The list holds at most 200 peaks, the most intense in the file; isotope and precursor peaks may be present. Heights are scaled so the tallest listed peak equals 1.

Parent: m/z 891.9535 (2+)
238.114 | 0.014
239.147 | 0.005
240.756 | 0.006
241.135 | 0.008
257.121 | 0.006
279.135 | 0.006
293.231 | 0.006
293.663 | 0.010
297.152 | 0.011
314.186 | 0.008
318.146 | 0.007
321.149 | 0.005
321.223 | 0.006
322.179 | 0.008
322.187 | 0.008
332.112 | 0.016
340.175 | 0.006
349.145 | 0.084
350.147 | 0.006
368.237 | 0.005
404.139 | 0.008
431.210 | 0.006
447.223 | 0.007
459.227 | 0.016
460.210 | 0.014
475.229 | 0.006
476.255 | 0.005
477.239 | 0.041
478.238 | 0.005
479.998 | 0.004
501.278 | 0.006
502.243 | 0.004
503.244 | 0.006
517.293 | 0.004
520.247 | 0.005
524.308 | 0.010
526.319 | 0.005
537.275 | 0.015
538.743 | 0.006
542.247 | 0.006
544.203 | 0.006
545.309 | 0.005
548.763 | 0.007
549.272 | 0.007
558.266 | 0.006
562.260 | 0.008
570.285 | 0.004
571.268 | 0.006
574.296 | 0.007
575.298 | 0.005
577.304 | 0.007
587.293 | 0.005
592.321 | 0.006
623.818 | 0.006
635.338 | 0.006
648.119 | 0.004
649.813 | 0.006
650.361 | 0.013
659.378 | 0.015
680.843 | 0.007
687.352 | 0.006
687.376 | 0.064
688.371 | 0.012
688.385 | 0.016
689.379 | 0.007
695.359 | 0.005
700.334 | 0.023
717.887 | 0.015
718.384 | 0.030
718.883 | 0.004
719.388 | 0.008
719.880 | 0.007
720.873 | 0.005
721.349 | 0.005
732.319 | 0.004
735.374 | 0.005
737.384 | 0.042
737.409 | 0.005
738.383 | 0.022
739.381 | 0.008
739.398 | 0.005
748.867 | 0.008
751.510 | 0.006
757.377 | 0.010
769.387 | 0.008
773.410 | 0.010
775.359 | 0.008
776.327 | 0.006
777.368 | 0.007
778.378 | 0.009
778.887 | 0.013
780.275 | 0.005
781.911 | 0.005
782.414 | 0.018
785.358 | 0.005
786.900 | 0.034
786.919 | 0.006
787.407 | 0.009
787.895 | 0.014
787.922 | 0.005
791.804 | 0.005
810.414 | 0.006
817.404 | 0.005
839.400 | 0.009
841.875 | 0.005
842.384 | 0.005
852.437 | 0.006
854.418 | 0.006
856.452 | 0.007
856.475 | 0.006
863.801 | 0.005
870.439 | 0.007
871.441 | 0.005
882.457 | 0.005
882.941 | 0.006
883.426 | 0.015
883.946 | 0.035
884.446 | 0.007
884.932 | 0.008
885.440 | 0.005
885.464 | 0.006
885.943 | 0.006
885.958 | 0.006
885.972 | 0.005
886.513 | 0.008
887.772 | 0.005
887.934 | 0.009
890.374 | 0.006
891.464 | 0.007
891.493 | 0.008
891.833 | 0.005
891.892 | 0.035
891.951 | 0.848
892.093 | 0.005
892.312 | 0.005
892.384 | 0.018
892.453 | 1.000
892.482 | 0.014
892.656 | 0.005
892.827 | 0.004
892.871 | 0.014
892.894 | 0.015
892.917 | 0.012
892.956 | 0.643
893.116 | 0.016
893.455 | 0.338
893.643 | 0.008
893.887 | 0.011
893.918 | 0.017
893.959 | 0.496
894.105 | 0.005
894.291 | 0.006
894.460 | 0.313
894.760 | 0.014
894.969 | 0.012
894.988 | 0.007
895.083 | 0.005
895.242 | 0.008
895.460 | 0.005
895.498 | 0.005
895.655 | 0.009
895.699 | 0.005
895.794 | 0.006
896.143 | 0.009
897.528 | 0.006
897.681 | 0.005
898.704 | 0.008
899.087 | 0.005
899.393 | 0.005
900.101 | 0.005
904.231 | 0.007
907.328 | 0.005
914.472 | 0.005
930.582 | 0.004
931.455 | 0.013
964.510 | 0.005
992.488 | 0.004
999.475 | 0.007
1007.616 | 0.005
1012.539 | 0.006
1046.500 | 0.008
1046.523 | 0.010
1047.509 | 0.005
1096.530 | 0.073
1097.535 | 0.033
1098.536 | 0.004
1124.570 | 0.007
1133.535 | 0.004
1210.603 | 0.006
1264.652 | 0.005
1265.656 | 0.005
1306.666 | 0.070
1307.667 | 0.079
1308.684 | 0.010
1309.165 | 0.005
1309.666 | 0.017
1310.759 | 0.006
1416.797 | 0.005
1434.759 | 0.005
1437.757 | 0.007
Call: YGQKPLPFDSLNTFR
Conf.: 0.99
Modifications: none; Chemical formula: C83H123N21O23; Calculated monoisotopic mass: 1781.9101 Da; Error: -9.9 ppm; Matched intensity: 29%; Backbone bonds with an ion: 13 of 14; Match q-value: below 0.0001; Neutral mass: 1781.892 Da; Stretches of unproven order: F14-R15
What each peak is: {"321.149": "a3", "322.187": "y2", "349.145": "b3", "350.147": "b3 isotope", "459.227": "b4-H2O", "460.210": "b4-NH3", "477.239": "b4", "478.238": "b4 isotope", "520.247": "y4-NH3", "537.275": "y4", "548.763": "y9++", "558.266": "b10-H2O++", "570.285": "int PLPFD", "574.296": "b5", "575.298": "b5 isotope", "623.818": "b11++", "650.361": "y5", "659.378": "a6", "680.843": "b12++", "687.376": "b6", "688.385": "b6 isotope", "717.887": "y12++", "737.384": "y6", "738.383": "y6 isotope", "739.381": "y6 2nd isotope", "773.410": "y13-NH3++", "781.911": "y13++", "810.414": "y14++", "852.437": "y7", "882.941": "precursor-H2O++", "883.426": "precursor-NH3++", "891.951": "precursor++", "914.472": "b8-NH3", "999.475": "y8", "1046.523": "b9", "1096.530": "y9", "1097.535": "y9 isotope", "1098.536": "y9 2nd isotope", "1133.535": "b10", "1306.666": "y11", "1307.667": "y11 isotope", "1434.759": "y12"}

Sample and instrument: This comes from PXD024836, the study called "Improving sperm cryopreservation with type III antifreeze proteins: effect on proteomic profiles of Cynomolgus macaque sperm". Recorded for this sample: organism: Macaca fascicularis; material: sperm. enzyme=trypsin. For these measurements the instrument was timsTOF Pro.